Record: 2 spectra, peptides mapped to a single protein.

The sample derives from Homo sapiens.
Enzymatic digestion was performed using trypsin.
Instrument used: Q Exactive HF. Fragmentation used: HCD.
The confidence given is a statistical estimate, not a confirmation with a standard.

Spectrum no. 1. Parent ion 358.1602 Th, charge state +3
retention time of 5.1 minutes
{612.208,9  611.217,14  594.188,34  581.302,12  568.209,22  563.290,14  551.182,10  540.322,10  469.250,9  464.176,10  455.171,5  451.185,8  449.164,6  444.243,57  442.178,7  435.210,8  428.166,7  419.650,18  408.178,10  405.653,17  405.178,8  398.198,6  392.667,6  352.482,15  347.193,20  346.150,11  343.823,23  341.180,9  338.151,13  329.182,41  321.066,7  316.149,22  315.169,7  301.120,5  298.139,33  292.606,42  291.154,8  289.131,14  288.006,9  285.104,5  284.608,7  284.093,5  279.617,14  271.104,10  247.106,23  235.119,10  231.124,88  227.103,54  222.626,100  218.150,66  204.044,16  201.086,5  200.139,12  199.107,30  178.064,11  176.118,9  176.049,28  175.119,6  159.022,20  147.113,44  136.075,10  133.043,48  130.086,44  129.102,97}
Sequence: (+43.01)-C(+57.02)C(+57.02)KHPEAK
Certainty: high
What each peak is: y1-H2O at 129.10; y1-NH3 at 130.09; imm C(cam) at 133.04; y1 at 147.11; a1 at 176.05; y2-H2O at 200.14; b1 at 204.04; y2 at 218.15; y4^2 at 222.63; y5^2 at 291.15; internal PEA at 298.14; y3-H2O at 329.18; y3 at 347.19; prec-NH3^3 at 352.48; b6-NH3^2 at 419.65; b6^2 at 428.17; y7^2 at 435.21; y4 at 444.24; b7-NH3^2 at 455.17; a3 at 464.18; y5-H2O at 563.29; y5 at 581.30; b4-H2O at 611.22; b4-NH3 at 612.21

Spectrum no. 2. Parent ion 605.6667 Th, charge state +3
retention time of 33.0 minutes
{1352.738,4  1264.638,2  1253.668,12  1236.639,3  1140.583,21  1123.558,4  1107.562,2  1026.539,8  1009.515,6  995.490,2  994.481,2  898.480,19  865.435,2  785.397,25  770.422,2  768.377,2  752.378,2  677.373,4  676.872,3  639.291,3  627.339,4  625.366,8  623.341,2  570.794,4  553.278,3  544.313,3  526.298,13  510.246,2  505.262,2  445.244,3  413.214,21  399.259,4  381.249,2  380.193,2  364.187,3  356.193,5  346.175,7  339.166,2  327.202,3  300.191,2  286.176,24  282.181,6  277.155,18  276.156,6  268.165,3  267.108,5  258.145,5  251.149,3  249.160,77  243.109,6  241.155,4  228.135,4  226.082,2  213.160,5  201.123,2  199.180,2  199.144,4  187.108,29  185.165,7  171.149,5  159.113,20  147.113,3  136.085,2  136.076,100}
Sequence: YLSVVLNQLC(+57.02)VLHEK
Certainty: very high
What each peak is: imm Y at 136.08; y1 at 147.11; internal SV-CO at 159.11; internal VV-CO at 171.15; internal VL-CO at 185.17; internal SV at 187.11; internal VV at 199.14; internal LS at 201.12; internal VL at 213.16; internal LN at 228.14; internal NQ at 243.11; a2 at 249.16; internal LH at 251.15; y2-H2O at 258.15; internal HE at 267.11; internal SVV-H2O at 268.17; y2 at 276.16; b2 at 277.16; internal LSV-H2O at 282.18; internal SVV at 286.18; internal LSV at 300.19; internal VLN at 327.20; b3-H2O at 346.18; internal LNQ at 356.19; b3 at 364.19; internal LHE at 380.19; internal LSVV at 399.26; y3 at 413.21; b4-H2O at 445.24; y8-NH3^2 at 505.26; internal C(+57.02)VLH at 510.25; y4 at 526.30; b5-H2O at 544.31; y9^2 at 570.79; y5 at 625.37; y10^2 at 627.34; y11^2 at 676.87; y11^2 M+1 at 677.37; y6-NH3 at 768.38; b13^2 at 770.42; y6 at 785.40; y7 at 898.48; y8-NH3 at 1009.52; y8 at 1026.54; y9-NH3 at 1123.56; y9 at 1140.58; y10-NH3 at 1236.64; y10 at 1253.67; y11 at 1352.74

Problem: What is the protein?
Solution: Albumin (ALB, P02768).

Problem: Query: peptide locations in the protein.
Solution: CCKHPEAK (461-468), YLSVVLNQLCVLHEK (476-490).

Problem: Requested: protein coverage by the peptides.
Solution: Coverage: 23 of 609 residues, 4%.